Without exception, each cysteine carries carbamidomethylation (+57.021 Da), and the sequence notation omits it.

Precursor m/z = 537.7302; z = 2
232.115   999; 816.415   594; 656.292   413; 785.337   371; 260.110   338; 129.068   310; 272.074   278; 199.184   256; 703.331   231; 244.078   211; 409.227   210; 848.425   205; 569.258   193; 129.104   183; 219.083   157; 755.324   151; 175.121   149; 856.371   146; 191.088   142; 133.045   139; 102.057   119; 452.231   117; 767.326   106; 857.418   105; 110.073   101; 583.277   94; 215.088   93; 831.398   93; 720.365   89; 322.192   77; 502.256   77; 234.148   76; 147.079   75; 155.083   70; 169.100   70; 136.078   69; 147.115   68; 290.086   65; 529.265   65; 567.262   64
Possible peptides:
1. M(+15.99)ATGMDYNR	strong, 90%
Molecular formula: C42H67N13O16S2
Mass error: +17.5 ppm
Protein: DNA repair protein RadA (radA, A0A1D2KGY7)
Taxon: Brochothrix thermosphacta
Order not fixed by the main ion series: M1-A2, G4-M5, Y7-N8
Peak labels: 175.12 = y1; 452.23 = y3; 567.26 = y4; 755.32 = y6; 856.37 = y7; 219.08 = b2; 155.08 = b2-CH4SO; 191.09 = a2; 136.08 = imm Y
Likely interfering peptide: ECESCSFR, 2+, precursor 537.71. Ions: 290.09 = b2; 322.19 = y2; 409.23 = y3; 569.26 = y4; 656.29 = y5; 785.34 = y6

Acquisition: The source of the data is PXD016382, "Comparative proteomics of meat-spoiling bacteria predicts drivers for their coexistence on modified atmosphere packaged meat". The sample: material: bacterial cells; medium: meat simulation medium; time: exponential growth phase. Digestion of the proteins employed trypsin. Mass spectrometer: Q Exactive HF-X. Fragmentation method: HCD.